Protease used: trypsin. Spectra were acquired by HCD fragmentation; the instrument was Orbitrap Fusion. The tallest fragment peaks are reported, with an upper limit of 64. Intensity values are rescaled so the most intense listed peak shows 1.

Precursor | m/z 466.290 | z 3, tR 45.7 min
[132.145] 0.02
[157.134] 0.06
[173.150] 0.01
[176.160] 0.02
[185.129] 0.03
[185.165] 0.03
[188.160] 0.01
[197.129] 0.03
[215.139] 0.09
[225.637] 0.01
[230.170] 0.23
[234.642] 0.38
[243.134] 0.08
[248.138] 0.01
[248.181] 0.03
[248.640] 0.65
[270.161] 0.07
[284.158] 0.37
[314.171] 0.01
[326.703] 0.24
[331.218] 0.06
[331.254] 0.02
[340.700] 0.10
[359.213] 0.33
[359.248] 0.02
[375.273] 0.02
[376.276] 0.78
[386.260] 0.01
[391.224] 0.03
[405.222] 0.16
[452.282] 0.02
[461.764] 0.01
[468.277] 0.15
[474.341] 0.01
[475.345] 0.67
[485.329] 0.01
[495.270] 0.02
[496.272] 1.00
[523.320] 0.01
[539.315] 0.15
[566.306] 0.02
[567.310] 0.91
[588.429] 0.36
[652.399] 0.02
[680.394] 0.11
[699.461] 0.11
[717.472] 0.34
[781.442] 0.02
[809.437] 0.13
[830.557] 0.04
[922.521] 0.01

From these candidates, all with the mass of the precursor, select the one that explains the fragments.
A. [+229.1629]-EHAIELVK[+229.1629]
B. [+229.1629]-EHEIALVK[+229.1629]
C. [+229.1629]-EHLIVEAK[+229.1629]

A - [+229.1629]-EHAIELVK[+229.1629].

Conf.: 99%
Peak identities: 496.272 -> b2, 567.310 -> b3, 376.276 -> y1, 475.345 -> y2, 248.640 -> b2++, 284.158 -> b3++, 588.429 -> y3, 717.472 -> y4, 359.213 -> b1, 230.170 -> tag ion, 405.222 -> b5++, 468.277 -> a2, 539.315 -> a3, 809.437 -> b5, 699.461 -> y4-H2O, 680.394 -> b4, 340.700 -> b4++, 215.139 -> IE-CO internal, 243.134 -> IE internal, 331.218 -> a1, 157.134 -> AI-CO internal, 830.557 -> y5, 185.129 -> AI internal, 652.399 -> a4, 781.442 -> a5, 359.248 -> y1-NH3, 922.521 -> b6, 314.171 -> AIE internal, 461.764 -> b6++